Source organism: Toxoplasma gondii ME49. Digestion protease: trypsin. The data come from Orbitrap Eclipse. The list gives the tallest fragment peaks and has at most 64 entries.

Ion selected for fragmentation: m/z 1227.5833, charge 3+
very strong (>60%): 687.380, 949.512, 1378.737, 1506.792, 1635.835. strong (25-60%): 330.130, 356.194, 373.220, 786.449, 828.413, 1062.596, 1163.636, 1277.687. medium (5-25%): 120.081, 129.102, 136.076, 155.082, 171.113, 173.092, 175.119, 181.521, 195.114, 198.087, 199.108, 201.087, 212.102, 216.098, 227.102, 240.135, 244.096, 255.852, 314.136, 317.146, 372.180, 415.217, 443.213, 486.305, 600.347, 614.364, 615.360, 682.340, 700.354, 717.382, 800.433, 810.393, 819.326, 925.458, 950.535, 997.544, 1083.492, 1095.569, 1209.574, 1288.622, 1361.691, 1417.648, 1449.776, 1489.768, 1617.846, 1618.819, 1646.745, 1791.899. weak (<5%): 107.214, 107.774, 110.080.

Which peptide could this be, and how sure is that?
AEELKEQPESFEGGDGGEGVEGATNTLYVSNLPTR (0.99)

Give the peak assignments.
{"120.081": "imm. F", "136.076": "imm. Y", "171.113": "internal PT-CO", "173.092": "a2", "175.119": "y1", "198.087": "internal TN-H2O", "199.108": "internal PT", "201.087": "b2", "216.098": "internal TN", "227.102": "internal PE", "314.136": "internal PES", "317.146": "internal TNT", "330.130": "b3", "356.194": "y3-NH3", "373.220": "y3", "415.217": "a4", "443.213": "b4", "486.305": "y4", "600.347": "y5", "682.340": "b6-H2O", "687.380": "y6", "700.354": "b6", "786.449": "y7", "810.393": "b7-H2O", "828.413": "b7", "925.458": "b8", "949.512": "y8", "1062.596": "y9", "1163.636": "y10", "1277.687": "y11", "1378.737": "y12", "1417.648": "b12", "1449.776": "y13", "1489.768": "y14-NH3", "1506.792": "y14", "1618.819": "y15-NH3", "1635.835": "y15"}

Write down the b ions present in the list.
b2, b3, b4, b6, b7, b8 and b12.